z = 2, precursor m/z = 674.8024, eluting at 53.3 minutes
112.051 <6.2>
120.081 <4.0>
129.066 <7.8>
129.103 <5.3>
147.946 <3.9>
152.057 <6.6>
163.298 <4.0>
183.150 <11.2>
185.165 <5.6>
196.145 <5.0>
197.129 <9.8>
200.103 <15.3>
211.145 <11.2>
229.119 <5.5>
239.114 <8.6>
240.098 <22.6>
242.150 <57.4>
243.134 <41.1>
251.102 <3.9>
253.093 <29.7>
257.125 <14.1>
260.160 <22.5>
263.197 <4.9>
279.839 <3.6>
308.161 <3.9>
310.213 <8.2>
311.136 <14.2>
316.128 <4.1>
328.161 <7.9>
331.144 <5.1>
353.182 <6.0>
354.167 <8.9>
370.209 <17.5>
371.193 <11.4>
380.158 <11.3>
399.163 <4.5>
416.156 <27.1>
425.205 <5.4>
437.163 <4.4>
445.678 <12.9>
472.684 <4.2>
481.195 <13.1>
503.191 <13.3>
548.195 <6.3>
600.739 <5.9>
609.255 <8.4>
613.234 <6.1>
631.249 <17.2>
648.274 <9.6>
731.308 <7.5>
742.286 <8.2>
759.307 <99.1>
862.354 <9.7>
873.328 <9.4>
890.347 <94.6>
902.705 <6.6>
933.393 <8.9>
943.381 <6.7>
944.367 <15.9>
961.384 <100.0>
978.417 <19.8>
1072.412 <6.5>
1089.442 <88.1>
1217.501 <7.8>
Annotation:
- y2, 260.160
- b2, 253.093
- b3, 416.156
- b4, 503.191
- b5, 631.249
- b5(2+), 316.128
- b6, 759.307
- b6(2+), 380.158
- b7, 890.347
- b7(2+), 445.678
- b8, 961.384
- b8(2+), 481.195
- b9, 1089.442
- b10, 1217.501
- b10(2+), 609.255
- y2-H2O, 242.150
- y2-NH3, 243.134
- y3-H2O, 370.209
- y3-NH3, 371.193
- b5-H2O, 613.234
- b6-NH3, 742.286
- b7-NH3, 873.328
- b7-NH3(2+), 437.163
- b8-H2O, 943.381
- b8-NH3(2+), 472.684
- b9-NH3, 1072.412
- b10-NH3(2+), 600.739
- a6, 731.308
- a7, 862.354
- a8, 933.393
- AQ internal, 200.103
- YS internal, 251.102
- QQ internal, 257.125
- AQQ internal, 328.161
- QMA internal, 331.144
Ranking:
* DHYSQQMAQQL (very strong, 99%)
PTMs: none
Elemental formula: C56H85N17O20S
Monoisotopic mass: 1347.5877 Da
Precursor mass error: +1.9 ppm
Intensity explained: 77%
Cleavages seen: 9 of 10
Protein: Guanylate-binding protein 4 (GBP4, Q96PP9)
Organism: Homo sapiens
Observed mass: 1347.590 Da

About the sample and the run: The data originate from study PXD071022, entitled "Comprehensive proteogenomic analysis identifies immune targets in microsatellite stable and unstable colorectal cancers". Organism(s): Homo sapiens. Sample details: material: primary tumor tissue (colon); clinical group: colorectal adenocarcinoma; extract: HLA class I peptides (W6/32 immunoprecipitation). No protease was used to prepare these peptides. Recorded on Orbitrap Ascend.